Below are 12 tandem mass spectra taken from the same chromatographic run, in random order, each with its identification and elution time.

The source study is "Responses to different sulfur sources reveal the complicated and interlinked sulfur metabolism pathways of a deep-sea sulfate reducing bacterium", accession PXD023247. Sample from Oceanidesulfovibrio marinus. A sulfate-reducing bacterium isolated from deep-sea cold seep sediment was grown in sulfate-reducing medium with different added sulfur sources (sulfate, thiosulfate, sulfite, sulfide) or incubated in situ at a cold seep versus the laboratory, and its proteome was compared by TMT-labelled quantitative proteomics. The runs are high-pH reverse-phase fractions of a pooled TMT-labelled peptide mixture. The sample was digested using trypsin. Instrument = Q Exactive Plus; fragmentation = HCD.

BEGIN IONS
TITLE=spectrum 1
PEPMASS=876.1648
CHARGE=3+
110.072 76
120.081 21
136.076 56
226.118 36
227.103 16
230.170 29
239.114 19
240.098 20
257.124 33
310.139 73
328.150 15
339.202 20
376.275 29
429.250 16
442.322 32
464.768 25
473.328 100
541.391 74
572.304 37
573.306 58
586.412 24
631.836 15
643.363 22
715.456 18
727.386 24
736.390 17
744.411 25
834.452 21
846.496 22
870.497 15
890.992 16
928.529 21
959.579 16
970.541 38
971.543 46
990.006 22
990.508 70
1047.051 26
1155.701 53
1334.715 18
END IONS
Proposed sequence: (+229.16)-GNTIELAVGYSHPVLMELPK(+229.16), confident
Explained peaks: 110.072: imm(H), 136.076: imm(Y), 230.170: whole tag, 376.275: y1, 473.328: y2, 586.412: y3, 715.456: y4, 727.386: b5-NH3, 736.390: b12(2+), 744.411: b5, 834.452: b14(2+), 846.496: y5, 890.992: b15(2+), 928.529: b7, 959.579: y6, 1155.701: y8, 1334.715: b11
Retention time: 50.9 min

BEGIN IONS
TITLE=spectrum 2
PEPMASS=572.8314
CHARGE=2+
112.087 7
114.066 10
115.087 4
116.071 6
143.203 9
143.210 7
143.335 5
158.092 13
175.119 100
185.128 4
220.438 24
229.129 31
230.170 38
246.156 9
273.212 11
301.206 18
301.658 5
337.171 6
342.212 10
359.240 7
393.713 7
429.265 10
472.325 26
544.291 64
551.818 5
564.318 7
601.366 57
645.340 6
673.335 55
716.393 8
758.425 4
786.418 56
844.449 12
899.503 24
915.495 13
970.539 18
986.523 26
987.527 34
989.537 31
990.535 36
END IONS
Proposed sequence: (+229.16)-AQDEIIAR, confident
Explained peaks: 112.087: imm(R-NH3), 158.092: y1-NH3, 175.119: y1, 185.128: int. IA, 229.129: y2-NH3, 230.170: whole tag, 246.156: y2, 273.212: a1, 301.206: b1, 342.212: y3-NH3, 359.240: y3, 429.265: b2, 472.325: y4, 544.291: b3, 564.318: prec-NH3(2+), 601.366: y5, 645.340: a4, 673.335: b4, 716.393: y6, 758.425: a5, 786.418: b5, 844.449: y7, 899.503: b6, 970.539: b7
Retention time: 18.9 min

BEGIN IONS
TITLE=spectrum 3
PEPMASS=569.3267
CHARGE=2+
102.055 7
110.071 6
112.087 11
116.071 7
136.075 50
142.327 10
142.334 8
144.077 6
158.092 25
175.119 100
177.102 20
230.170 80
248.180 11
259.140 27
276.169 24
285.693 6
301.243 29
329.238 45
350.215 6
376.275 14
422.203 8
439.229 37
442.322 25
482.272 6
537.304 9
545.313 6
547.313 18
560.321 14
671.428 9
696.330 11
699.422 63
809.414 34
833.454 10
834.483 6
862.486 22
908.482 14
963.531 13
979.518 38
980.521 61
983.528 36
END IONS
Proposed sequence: (+229.16)-VIQEYTR, confident
Explained peaks: 102.055: imm(E), 112.087: imm(R-NH3), 136.075: imm(Y), 158.092: y1-NH3, 175.119: y1, 230.170: whole tag, 259.140: y2-NH3, 276.169: y2, 301.243: a1, 329.238: b1, 422.203: y3-NH3, 439.229: y3, 442.322: b2, 560.321: prec-H2O(2+), 671.428: a4, 696.330: y5, 699.422: b4, 809.414: y6, 862.486: b5, 963.531: b6
Retention time: 21.8 min

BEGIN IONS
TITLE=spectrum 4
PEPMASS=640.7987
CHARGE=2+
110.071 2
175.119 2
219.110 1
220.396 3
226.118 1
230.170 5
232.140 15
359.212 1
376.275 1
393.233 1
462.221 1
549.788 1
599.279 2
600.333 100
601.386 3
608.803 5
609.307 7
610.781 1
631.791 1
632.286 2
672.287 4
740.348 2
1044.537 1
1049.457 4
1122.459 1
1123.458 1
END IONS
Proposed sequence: (+229.16)-YTDMHGDGR, confident
Explained peaks: 110.071: imm(H), 175.119: y1, 230.170: whole tag, 232.140: y2, 393.233: b1, 609.307: b3, 631.791: prec-H2O(2+), 632.286: prec-NH3(2+), 672.287: y6, 740.348: b4, 1049.457: b7
Retention time: 10.2 min

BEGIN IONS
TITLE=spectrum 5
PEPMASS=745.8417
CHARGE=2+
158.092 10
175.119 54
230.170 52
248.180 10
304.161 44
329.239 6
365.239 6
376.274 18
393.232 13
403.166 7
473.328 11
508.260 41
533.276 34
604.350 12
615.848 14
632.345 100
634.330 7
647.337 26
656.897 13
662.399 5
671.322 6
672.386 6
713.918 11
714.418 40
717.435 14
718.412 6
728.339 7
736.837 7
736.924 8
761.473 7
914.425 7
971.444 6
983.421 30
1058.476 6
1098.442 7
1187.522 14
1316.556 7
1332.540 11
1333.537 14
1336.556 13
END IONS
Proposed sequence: (+229.16)-YDYGWGSEER, confident
Explained peaks: 158.092: y1-NH3, 175.119: y1, 230.170: whole tag, 304.161: y2, 365.239: a1, 393.232: b1, 508.260: b2, 671.322: b3, 728.339: b4, 736.837: prec-H2O(2+), 914.425: b5, 971.444: b6, 983.421: y8, 1058.476: b7, 1098.442: y9, 1187.522: b8, 1316.556: b9
Retention time: 26.3 min

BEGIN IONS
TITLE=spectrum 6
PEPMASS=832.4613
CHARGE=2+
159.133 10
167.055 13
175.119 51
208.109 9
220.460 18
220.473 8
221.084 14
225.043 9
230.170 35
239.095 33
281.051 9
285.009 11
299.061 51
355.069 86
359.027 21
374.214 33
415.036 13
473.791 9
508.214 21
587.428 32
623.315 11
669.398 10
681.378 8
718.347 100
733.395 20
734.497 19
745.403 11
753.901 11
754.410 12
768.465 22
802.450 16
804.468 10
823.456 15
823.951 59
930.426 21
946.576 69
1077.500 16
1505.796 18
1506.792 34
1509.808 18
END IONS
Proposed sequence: (+229.16)-K(+229.16)FPDSQEAQR, confident
Explained peaks: 175.119: y1, 230.170: whole tag, 374.214: y3, 587.428: b1, 681.378: b8(2+), 718.347: y6, 734.497: b2, 745.403: b9(2+), 823.456: prec-H2O(2+), 823.951: prec-NH3(2+), 930.426: y8, 946.576: b4, 1077.500: y9
Retention time: 15.9 min

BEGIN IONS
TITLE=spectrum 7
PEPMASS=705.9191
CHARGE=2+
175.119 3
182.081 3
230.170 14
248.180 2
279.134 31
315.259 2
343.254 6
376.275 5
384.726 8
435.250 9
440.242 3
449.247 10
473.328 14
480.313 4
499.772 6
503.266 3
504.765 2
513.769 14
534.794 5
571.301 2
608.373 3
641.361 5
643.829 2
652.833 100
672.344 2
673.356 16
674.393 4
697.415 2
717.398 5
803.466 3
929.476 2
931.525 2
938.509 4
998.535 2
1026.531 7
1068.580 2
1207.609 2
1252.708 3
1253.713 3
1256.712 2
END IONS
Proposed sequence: (+229.16)-LHQC(+57.02)GLPK(+229.16), confident
Explained peaks: 230.170: whole tag, 315.259: a1, 343.254: b1, 376.275: y1, 473.328: y2, 480.313: b2, 534.794: y7(2+), 608.373: b3, 803.466: y5, 931.525: y6, 938.509: b6, 1068.580: y7
Retention time: 20.7 min

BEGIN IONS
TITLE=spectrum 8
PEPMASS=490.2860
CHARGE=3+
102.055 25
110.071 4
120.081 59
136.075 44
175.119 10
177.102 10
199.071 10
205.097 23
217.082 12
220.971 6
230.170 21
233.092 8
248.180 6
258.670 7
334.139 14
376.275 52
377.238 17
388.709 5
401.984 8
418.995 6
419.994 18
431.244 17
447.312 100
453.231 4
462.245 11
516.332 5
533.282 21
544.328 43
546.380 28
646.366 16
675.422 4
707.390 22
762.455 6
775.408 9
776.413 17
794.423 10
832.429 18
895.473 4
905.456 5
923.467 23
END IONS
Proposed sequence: (+229.16)-NSLYSEVAK(+229.16), confident
Explained peaks: 102.055: imm(E), 136.075: imm(Y), 199.071: int. SE-H2O, 217.082: int. SE, 230.170: whole tag, 376.275: y1, 431.244: b2, 447.312: y2, 516.332: a3, 544.328: b3, 546.380: y3, 675.422: y4, 707.390: b4, 762.455: y5, 776.413: b5-H2O, 794.423: b5, 895.473: a6, 905.456: b6-H2O, 923.467: b6
Retention time: 29.3 min

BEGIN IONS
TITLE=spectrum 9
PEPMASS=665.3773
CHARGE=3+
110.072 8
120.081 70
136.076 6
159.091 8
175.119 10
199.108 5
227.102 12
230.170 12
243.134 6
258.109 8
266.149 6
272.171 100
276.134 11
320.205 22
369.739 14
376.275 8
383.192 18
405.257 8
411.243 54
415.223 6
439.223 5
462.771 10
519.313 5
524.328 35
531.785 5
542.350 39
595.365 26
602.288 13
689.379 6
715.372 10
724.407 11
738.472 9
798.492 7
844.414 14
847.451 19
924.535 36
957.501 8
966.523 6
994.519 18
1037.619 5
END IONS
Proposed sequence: (+229.16)-IAGAPVADLLELSQDPR, confident
Explained peaks: 175.119: y1, 230.170: whole tag, 272.171: y2, 383.192: int. PVAD, 542.350: b4, 602.288: y5, 715.372: y6, 738.472: b6, 844.414: y7, 924.535: b8, 957.501: y8, 1037.619: b9
Retention time: 55.2 min

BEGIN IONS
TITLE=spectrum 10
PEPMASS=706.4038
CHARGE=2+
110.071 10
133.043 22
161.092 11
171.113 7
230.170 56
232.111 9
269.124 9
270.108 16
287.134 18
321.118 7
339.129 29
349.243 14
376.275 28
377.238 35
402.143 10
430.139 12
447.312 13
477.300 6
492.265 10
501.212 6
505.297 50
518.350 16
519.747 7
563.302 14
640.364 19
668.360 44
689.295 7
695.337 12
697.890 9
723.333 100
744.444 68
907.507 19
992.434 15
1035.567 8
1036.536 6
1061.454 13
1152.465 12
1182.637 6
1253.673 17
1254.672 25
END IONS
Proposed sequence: (+229.16)-FQYPEAAK(+229.16), confident
Explained peaks: 230.170: whole tag, 349.243: a1, 376.275: y1, 377.238: b1, 447.312: y2, 477.300: a2, 505.297: b2, 518.350: y3, 640.364: a3, 668.360: b3, 697.890: prec-NH3(2+), 744.444: y5, 907.507: y6, 1035.567: y7, 1036.536: b7
Retention time: 30.7 min

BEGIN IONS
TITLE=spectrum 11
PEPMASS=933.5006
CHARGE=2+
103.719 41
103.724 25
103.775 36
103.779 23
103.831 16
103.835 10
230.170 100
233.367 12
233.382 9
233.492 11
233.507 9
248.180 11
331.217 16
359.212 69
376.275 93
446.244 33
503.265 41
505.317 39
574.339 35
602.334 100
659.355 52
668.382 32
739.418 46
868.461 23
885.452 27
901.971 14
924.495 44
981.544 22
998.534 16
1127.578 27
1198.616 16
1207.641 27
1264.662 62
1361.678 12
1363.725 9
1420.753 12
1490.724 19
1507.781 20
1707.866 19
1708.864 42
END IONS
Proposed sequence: (+229.16)-ESGVGPELEAYEK(+229.16), confident
Explained peaks: 230.170: whole tag, 331.217: a1, 359.212: b1, 376.275: y1, 446.244: b2, 503.265: b3, 505.317: y2, 574.339: a4, 602.334: b4, 659.355: b5, 668.382: y3, 739.418: y4, 868.461: y5, 885.452: b7, 924.495: prec-H2O(2+), 981.544: y6, 998.534: b8, 1127.578: b9, 1198.616: b10, 1207.641: y8, 1264.662: y9, 1361.678: b11, 1363.725: y10, 1420.753: y11, 1490.724: b12, 1507.781: y12
Retention time: 33.2 min

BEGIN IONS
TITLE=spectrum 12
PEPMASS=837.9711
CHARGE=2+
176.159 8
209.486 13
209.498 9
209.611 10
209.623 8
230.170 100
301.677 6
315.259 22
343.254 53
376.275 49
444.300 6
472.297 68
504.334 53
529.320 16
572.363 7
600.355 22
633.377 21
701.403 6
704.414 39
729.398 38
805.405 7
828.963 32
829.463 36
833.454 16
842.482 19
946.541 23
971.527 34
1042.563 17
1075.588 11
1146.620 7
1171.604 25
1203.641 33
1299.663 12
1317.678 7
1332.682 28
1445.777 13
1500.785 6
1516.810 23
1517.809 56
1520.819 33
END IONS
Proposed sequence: (+229.16)-LEGAELEAEQK(+229.16), confident
Explained peaks: 230.170: whole tag, 315.259: a1, 343.254: b1, 376.275: y1, 444.300: a2, 472.297: b2, 504.334: y2, 529.320: b3, 572.363: a4, 600.355: b4, 633.377: y3, 701.403: a5, 704.414: y4, 729.398: b5, 828.963: prec-H2O(2+), 829.463: prec-NH3(2+), 833.454: y5, 842.482: b6, 946.541: y6, 971.527: b7, 1042.563: b8, 1075.588: y7, 1146.620: y8, 1171.604: b9, 1203.641: y9, 1299.663: b10, 1332.682: y10
Retention time: 31.0 min